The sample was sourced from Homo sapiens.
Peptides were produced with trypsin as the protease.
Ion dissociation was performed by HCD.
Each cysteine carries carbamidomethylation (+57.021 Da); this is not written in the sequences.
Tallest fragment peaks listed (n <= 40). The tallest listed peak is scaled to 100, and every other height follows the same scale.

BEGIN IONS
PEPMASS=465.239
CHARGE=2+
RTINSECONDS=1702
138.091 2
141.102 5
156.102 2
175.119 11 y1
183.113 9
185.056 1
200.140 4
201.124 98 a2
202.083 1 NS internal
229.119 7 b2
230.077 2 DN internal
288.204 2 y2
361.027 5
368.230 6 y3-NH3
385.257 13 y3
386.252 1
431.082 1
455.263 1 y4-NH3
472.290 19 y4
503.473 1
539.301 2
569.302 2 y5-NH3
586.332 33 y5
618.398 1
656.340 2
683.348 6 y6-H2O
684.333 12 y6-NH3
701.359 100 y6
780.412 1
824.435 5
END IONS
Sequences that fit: {"DLDNSPLR": 0.99}
Modifications: none
Formula: C38H64N12O15
Intensity explained: 88%
Bonds covered: 6 of 7
Source protein: P2Y purinoceptor 1 (P2RY1, P47900)
Protein's organism: Homo sapiens